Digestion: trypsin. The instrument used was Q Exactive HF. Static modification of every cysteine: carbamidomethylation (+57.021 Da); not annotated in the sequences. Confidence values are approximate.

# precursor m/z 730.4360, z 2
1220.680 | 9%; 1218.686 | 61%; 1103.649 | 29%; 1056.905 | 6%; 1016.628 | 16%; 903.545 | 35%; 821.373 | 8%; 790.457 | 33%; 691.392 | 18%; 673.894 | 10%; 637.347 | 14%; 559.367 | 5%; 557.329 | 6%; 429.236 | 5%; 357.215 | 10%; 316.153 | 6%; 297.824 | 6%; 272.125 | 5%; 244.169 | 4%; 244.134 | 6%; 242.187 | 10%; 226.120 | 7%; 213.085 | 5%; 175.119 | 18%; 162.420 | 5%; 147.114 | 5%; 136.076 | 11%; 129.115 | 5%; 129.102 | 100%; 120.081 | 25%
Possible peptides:
  LKDSLLVQQLFR (confidence 99%)
PTMs: none
Molecular formula: C67H114N18O18
Calculated monoisotopic mass: 1458.8558 Da
Mass error: +1.1 ppm
Matched intensity: 59%
Bond coverage: 8 of 11
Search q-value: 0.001
Observed mass: 1458.857 Da
Order not fixed by the main ion series: Q8-F11
Labelled peaks:
175.119  y1 +R
691.392  y5
790.457  y6 +V
903.545  y7 +L
1016.628  y8 +L
1103.649  y9 +S
1218.686  y10 +D
673.894  y11 2+ +K
242.187  b2 +LK
357.215  b3 +D
557.329  b5 +SL
316.153  internal DSL
429.236  internal DSLL
120.081  immonium F
129.115  immonium R